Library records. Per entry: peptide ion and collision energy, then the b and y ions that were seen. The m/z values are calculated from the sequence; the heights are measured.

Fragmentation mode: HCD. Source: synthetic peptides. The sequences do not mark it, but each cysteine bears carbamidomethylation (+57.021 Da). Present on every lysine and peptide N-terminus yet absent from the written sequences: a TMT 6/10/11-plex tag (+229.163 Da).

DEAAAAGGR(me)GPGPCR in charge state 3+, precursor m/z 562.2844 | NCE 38
616.314  100 "b4"
687.351  89 "b5"
545.277  64 "b3"
758.388  49 "b6"
474.240  45 "b2"
670.828  44 "y14^2"
175.119  43 "y1"
643.298  43 "y6"
345.197  39 "b1"
606.307  33 "y13^2"
521.778  30 "b9^2"
755.867  28 "b14^2"
627.325  27 "b12^2"
586.277  24 "y5"
550.288  19 "b10^2"
872.431  17 "b8"
815.410  16 "b7"
499.751  13 "y10^2"
293.642  12 "y5^2"
489.224  12 "y4"
570.788  8 "y12^2"
322.153  7 "y6^2"
432.202  7 "y3"
535.270  7 "y11^2"
435.722  6 "y8^2"

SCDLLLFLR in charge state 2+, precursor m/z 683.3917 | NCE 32
592.260  100 "b3"
774.524  89 "y6"
931.512  81 "b6"
175.119  76 "y1"
818.428  75 "b5"
1078.580  48 "b7"
705.344  33 "b4"
1191.665  24 "b8"
1049.581  16 "y8"
317.202  13 "b1"
435.271  9 "y3"
288.203  8 "y2"
661.440  8 "y5"
889.551  8 "y7"
477.233  6 "b2"
548.355  6 "y4"

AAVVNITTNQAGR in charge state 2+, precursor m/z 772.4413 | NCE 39
372.244  100 "b2"
471.313  73 "b3"
301.207  69 "b1"
684.424  69 "b5"
570.381  42 "b4"
175.119  28 "y1"
797.508  16 "b6"
974.501  16 "y9"
1073.570  16 "y10"
1243.675  12 "y12"
303.178  11 "y3"
747.374  11 "y7"
646.327  9 "y6"
431.236  8 "y4"
545.279  8 "y5"
860.458  8 "y8"
1172.638  8 "y11"
232.140  7 "y2"
898.556  5 "b7"

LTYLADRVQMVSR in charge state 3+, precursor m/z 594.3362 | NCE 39
175.119  100 "y1"
607.365  75 "b3"
438.248  65 "y7^2"
444.302  53 "b2"
343.254  46 "b1"
645.374  43 "b9^2"
719.387  43 "y6"
620.318  41 "y5"
720.449  34 "b4"
906.513  27 "b6"
492.260  26 "y4"
531.811  24 "b7^2"
719.877  24 "y12^2"
710.895  19 "b10^2"
262.151  17 "y2"
803.945  15 "b12^2"
361.219  14 "y3"
791.486  14 "b5"
760.429  11 "b11^2"
581.345  8 "b8^2"
587.822  7 "y10^2"
531.280  5 "y9^2"
669.353  5 "y11^2"
875.488  5 "y7"

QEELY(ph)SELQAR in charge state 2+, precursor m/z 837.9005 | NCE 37
175.119  100 "y1"
358.229  72 "b1"
616.314  71 "b3"
729.398  59 "b4"
1188.502  46 "b7"
246.156  37 "y2"
1059.460  30 "b6"
374.215  27 "y3"
972.428  26 "b5"
703.373  19 "y6"
1301.586  17 "b8"
1500.682  16 "b10"
1317.572  12 "y10"
946.403  11 "y7"
1429.645  11 "b9"

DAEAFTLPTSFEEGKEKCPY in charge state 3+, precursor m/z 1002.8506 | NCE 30
1015.519  100 "y13^2"
670.376  57 "y7^2"
977.514  57 "b7"
545.277  43 "b3"
864.430  43 "b6"
345.197  29 "b1"
616.314  29 "b4"
734.897  29 "y8^2"
763.382  29 "b5"
796.422  14 "y4"
1072.061  14 "y14^2"
1106.065  14 "b16^2"
1122.585  14 "y15^2"
1196.119  14 "y16^2"
1231.638  14 "y17^2"

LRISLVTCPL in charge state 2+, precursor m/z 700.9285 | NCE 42
229.155  100 "y2"
456.316  15 "b6^2"
812.556  15 "b5"
343.254  12 "b1"
406.781  11 "b5^2"
506.839  11 "b7^2"
499.355  8 "b2"
911.624  8 "b6"
132.102  7 "y1"
389.185  7 "y3"
1012.672  7 "b7"
586.855  5 "b8^2"
699.471  5 "b4"
1172.702  2 "b8"
612.439  1 "b3"

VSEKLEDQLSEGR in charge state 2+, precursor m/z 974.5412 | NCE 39
689.358  100 "y6"
232.140  52 "y2"
630.366  32 "b7^2"
329.239  31 "b1"
175.119  23 "y1"
694.395  19 "b8^2"
804.385  16 "y7"
545.313  14 "b3"
1259.725  14 "b7"
448.215  13 "y4"
902.571  13 "b4"
416.271  10 "b2"
561.299  9 "y5"
810.426  7 "y12^2"
361.183  6 "y3"
572.853  6 "b6^2"
702.388  6 "y10^2"
750.937  5 "b9^2"
933.427  5 "y8"
1015.655  5 "b5"
1046.511  5 "y9"
1144.698  5 "b6"
1619.844  5 "y12"
887.485  4 "b12^2"
1387.783  4 "b8"
1773.964  4 "b12"
858.975  3 "b11^2"
1403.769  3 "y10"
794.453  2 "b10^2"

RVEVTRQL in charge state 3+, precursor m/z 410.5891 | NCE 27
307.695  100 "b3^2"
517.309  86 "y4"
485.803  79 "b6^2"
616.378  52 "y5"
407.753  35 "b5^2"
193.639  32 "b1^2"
416.262  29 "y3"
132.102  26 "y1"
357.229  25 "b4^2"
745.420  12 "y6"
260.160  9 "y2"
243.174  8 "b2^2"
308.692  8 "y5^2"
844.489  8 "y7"
259.158  4 "y4^2"
386.271  3 "b1"
422.748  3 "y7^2"
549.833  3 "b7^2"

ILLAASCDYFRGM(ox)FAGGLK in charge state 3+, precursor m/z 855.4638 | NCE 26
343.254  100 "b1"
456.338  73 "b2"
1073.586  64 "b8"
376.276  55 "y1"
569.422  55 "b3"
746.403  45 "y11^2"
603.403  36 "y4"
640.460  36 "b4"
711.497  36 "b5"
674.440  27 "y5"
546.381  18 "y3"
770.413  18 "b11^2"
798.529  18 "b6"
821.508  18 "y6"
998.485  18 "y16^2"
1055.027  18 "y17^2"
1111.569  18 "y18^2"
489.360  9 "y2"
962.966  9 "y15^2"
1236.650  9 "b9"

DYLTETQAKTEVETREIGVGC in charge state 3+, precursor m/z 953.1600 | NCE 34
953.499  100 "y15^2"
345.197  36 "b1"
236.070  17 "y2"
508.260  17 "b2"
621.345  13 "b3"
891.435  12 "y8"
179.048  11 "y1"
851.435  8 "b5"
754.922  7 "b9^2"
869.967  7 "b11^2"
1119.546  7 "y10"
722.392  6 "b4"
984.022  6 "b13^2"
952.482  5 "b6"
1349.637  5 "y12"
919.501  4 "b12^2"
1004.023  4 "y16^2"
889.469  3 "y14^2"
1020.478  3 "y9"
1080.541  3 "b7"
1119.068  3 "y18^2"
1248.589  3 "y11"
1257.141  3 "y20^2"
335.138  2 "y3"
392.160  2 "y4"
805.445  2 "b10^2"
853.951  2 "y13^2"
1068.544  2 "y17^2"
1151.578  2 "b8"
1175.610  2 "y19^2"
505.244  1 "y5"
790.388  1 "y7"
1034.546  1 "b14^2"